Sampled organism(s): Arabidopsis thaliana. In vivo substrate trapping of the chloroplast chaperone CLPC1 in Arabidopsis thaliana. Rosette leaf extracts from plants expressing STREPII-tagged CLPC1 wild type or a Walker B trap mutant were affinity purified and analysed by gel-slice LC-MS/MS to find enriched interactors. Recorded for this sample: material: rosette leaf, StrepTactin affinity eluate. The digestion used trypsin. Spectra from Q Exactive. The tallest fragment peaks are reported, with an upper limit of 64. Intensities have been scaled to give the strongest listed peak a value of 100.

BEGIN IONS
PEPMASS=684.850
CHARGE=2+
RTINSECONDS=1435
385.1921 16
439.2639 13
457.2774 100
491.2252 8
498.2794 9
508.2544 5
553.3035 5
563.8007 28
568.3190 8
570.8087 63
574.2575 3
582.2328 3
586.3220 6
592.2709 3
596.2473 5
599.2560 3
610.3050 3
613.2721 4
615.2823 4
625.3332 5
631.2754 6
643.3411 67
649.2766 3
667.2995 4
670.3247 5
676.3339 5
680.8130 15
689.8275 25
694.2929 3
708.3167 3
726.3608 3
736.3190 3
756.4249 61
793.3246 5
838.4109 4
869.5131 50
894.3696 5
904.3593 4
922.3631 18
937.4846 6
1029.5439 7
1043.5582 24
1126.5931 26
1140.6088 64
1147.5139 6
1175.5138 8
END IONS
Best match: NNPC[Propionamide]LIGEPGVGK (strong)
Modified residues: propionamide on C4
Molecular formula: C58H97N17O19S
Share of listed intensity explained: 65%
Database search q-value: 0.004
Residues whose order the peaks leave open: P9-K13
Peaks accounted for:
| m/z | ion |
|---|---|
| 385.1921 | int. PC[Propionamide]L |
| 457.2774 | y5 |
| 570.8087 | y11^2 |
| 586.3220 | y6 |
| 596.2473 | b5-NH3 |
| 613.2721 | b5 |
| 625.3332 | y7-H2O |
| 643.3411 | y7 |
| 676.3339 | prec-NH3^2 |
| 726.3608 | b6 |
| 756.4249 | y8 |
| 869.5131 | y9 |
| 1043.5582 | y10 |
| 1140.6088 | y11 |